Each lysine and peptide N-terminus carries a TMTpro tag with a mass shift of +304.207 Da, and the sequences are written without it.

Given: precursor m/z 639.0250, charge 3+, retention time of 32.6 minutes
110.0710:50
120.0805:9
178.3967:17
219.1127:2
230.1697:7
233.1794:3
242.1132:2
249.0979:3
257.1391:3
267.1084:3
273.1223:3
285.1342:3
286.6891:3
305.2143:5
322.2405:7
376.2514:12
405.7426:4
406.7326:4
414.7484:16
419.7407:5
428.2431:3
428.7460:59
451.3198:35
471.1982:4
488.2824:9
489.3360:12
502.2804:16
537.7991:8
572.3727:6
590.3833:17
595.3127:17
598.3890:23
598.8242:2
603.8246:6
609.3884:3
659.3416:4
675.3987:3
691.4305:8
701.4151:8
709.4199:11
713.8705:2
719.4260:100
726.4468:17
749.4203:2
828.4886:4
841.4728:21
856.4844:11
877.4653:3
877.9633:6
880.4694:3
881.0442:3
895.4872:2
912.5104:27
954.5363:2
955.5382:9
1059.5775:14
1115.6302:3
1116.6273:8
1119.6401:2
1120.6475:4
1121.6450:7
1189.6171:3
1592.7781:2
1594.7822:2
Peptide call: AITEHFADQFK
Estimated confidence: confident
Other candidates: none close
Backbone bonds with an ion: 10 of 10 | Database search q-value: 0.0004 | Protein match: Heat shock protein homolog SSE2 (SSE2, P32590) | Location: 240-250 | Precursor neutral mass: 1914.053 Da | Order not fixed by the main ion series: none
Peak annotations:
mz,ion
719.4260,b(4)+
428.7460,b(5)++
110.0710,imm. H
451.3198,y(1)+
912.5104,y(5)+
598.3890,y(2)+
841.4728,y(4)+
595.3127,b(8)++
726.4468,y(3)+
590.3833,b(3)+
502.2804,b(6)++
1059.5775,y(6)+
376.2514,b(1)+
489.3360,b(2)+
856.4844,b(5)+
709.4199,y(3)-NH3+
120.0805,imm. F
701.4151,b(4)-H2O+
691.4305,a(4)+
537.7991,b(7)++
572.3727,b(3)-H2O+
419.7407,b(5)-H2O++
305.2143,intact tag
471.1982,internal HFAD
828.4886,a(5)+
659.3416,b(9)++
285.1342,internal HF
1189.6171,b(8)+
257.1391,internal HF-CO
267.1084,internal EH
249.0979,internal EH-H2O
598.8242,y(7)++
895.4872,y(5)-NH3+
219.1127,internal FA
713.8705,y(9)++

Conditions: The analysed material came from Saccharomyces cerevisiae. The protein sample was treated with trypsin for digestion. Fragmentation was carried out by HCD.